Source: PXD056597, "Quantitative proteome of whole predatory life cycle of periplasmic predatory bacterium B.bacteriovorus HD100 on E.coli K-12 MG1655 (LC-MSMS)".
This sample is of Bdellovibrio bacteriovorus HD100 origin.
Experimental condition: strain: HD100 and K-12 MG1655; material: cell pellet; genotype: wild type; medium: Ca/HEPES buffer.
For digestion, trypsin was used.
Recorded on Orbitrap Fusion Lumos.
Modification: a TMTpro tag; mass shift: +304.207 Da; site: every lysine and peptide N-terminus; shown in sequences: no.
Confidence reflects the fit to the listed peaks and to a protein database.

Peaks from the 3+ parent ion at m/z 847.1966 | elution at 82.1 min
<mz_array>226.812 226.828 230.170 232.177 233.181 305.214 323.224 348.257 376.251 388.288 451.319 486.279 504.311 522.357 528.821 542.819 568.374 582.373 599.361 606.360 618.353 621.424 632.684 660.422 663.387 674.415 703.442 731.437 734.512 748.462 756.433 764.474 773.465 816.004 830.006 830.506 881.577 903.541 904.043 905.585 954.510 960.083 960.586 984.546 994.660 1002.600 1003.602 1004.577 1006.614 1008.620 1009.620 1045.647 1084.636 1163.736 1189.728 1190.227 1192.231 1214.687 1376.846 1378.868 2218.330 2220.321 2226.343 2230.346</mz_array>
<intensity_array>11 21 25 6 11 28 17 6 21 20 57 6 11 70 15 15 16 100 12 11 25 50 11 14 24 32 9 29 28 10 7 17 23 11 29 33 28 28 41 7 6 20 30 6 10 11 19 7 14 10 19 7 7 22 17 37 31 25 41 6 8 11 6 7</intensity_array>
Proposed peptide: AQNLKPSPTLFLVAK (confidence 99%)
Modifications: only the fixed ones | Chemical formula: C100[13C]21H202N22[15N]6O29 | Theoretical neutral mass: 2538.5719 Da | Error: -1.6 ppm | Intensity explained: 60% | Bond coverage: 12 of 14 | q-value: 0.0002 | From protein: Aspartate aminotransferase (aspC, Q6MQ59) | Organism: Bdellovibrio bacteriovorus | Residues the ladder does not order: P6-S7, P8-T9
Assigned peaks: tag ion at 305.214; a1 at 348.257; b1 at 376.251; y1 at 451.319; b2 at 504.311; y2 at 522.357; b5 2+ at 582.373; b3 at 618.353; y3 at 621.424; b7 2+ at 674.415; a4 at 703.442; b4 at 731.437; y4 at 734.512; b9 2+ at 773.465; b10 2+ at 830.006; b10 2+ 13C at 830.506; y5 at 881.577; b11 2+ at 903.541; b11 2+ 13C at 904.043; b12 2+ at 960.083; b12 2+ 13C at 960.586; y6 at 994.660; b13 2+ at 1009.620; b5 at 1163.736; y10 at 1376.846